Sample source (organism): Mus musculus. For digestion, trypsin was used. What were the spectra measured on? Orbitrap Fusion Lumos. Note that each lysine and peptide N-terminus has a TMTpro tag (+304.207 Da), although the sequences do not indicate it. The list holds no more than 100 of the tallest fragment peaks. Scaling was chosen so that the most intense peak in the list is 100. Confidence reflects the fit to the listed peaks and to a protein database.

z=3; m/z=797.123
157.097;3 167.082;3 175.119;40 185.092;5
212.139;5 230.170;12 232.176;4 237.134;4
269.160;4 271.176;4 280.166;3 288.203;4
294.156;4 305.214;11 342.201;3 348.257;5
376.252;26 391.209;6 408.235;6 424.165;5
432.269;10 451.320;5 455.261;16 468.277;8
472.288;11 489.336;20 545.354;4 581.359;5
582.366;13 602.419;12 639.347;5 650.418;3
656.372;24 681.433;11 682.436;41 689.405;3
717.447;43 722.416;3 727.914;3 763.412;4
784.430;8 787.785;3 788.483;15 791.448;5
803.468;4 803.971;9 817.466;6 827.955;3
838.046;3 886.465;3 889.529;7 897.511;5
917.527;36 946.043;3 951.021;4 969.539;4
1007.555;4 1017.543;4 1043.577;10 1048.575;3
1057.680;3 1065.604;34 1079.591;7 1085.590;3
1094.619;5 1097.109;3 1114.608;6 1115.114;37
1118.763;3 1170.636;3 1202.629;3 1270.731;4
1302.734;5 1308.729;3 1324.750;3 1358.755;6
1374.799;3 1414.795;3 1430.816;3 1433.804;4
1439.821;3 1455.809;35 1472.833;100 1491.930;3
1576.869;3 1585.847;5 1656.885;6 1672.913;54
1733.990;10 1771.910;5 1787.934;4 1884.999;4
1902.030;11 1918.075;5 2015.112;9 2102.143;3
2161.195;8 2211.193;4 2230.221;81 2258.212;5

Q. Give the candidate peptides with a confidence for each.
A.
* AILDAEPGPRPALQPSPSIR (confidence 99%)

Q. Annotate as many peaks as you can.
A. 157.097 (internal PS-CO), 167.082 (internal PS-H2O), 175.119 (y1), 185.092 (internal PS), 271.176 (y2-NH3), 280.166 (y5++), 288.203 (y2), 305.214 (cleaved tag), 342.201 (internal ILD), 348.257 (a1), 376.252 (b1), 408.235 (internal PGPR), 455.261 (y4-NH3), 472.288 (y4), 489.336 (b2), 602.419 (b3), 639.347 (y6-NH3), 656.372 (y6), 717.447 (b4), 727.914 (y14-H2O++), 784.430 (y7), 788.483 (b5), 791.448 (precursor-NH3+++), 803.468 (b13++), 827.955 (y16-H2O++), 889.529 (a6), 897.511 (y8), 917.527 (b6), 951.021 (y18++), 1007.555 (y19++), 1048.575 (y10-NH3), 1065.604 (y10), 1324.750 (b10), 1358.755 (y13-NH3), 1455.809 (y14-NH3), 1472.833 (y14), 1672.913 (y16), 1733.990 (b14), 1787.934 (y17), 1918.075 (b16), 2015.112 (b17), 2102.143 (b18)

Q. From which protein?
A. TBC1 domain family member 10A (Tbc1d10a, P58802), residues 392 to 411.

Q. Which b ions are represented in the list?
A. b1, b2, b3, b4, b5, b6, b10, b13, b14, b16, b17 and b18.